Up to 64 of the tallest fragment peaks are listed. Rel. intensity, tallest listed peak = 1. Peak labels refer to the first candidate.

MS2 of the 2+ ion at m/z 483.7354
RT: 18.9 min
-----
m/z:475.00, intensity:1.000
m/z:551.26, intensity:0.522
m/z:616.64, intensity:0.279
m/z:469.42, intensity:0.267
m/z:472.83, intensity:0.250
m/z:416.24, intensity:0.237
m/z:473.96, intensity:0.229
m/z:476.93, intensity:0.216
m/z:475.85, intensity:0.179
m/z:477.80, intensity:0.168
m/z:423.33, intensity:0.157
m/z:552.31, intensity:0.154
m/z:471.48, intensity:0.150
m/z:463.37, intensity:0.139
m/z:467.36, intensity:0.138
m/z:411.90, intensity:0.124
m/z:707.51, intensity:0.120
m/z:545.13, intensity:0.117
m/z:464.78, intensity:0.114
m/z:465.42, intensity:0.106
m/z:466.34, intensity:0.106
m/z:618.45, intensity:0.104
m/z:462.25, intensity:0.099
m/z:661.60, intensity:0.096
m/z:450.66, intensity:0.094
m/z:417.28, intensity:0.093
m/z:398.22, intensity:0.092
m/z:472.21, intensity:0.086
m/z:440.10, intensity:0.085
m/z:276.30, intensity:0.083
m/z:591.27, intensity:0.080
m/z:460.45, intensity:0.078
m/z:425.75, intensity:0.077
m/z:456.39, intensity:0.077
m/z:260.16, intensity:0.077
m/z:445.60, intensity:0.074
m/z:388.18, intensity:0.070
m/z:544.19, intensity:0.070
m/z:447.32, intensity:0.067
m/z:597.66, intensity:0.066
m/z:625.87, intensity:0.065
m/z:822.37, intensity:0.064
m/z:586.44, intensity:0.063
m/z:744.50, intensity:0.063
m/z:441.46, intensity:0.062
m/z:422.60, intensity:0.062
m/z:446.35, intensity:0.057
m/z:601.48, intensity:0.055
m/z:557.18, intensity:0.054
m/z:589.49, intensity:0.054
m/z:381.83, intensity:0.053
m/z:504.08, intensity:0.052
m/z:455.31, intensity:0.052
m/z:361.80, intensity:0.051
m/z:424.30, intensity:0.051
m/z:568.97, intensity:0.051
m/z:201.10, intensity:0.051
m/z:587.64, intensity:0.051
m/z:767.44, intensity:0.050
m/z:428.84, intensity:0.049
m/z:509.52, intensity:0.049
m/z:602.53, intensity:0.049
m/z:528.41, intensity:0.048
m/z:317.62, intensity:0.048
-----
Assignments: 276.30 y2 | 423.33 y3 | 551.26 y4 | 707.51 y6 | 822.37 y7 | 411.90 y7++ | 260.16 b3 | 416.24 b5 | 544.19 b6 | 398.22 b5-H2O | 475.00 parent-H2O++ | 417.28 b5 13C | 424.30 y3 13C | 552.31 y4 13C
Peptide call: SGDGVQFTR (prob. 99%)
Molecular formula: C40H63N13O15
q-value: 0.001
Source protein: Mitogen-activated protein kinase-binding protein 1 (MAPKBP1, O60336)
Protein positions: 601-609
Precursor neutral mass: 965.456 Da
Residues the ladder does not order: S1-G2, G4-V5, T8-R9

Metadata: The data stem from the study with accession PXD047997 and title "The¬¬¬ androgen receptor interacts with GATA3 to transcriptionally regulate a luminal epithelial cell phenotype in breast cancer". The specimen is from Homo sapiens. Experimental condition: material: breast cancer cell line chromatin; extract: chromatin immunoprecipitation (RIME). Digest: trypsin. Data were collected with CID fragmentation on LTQ Orbitrap Velos. Fragments were measured at unit resolution, so match them within 0.5 m/z.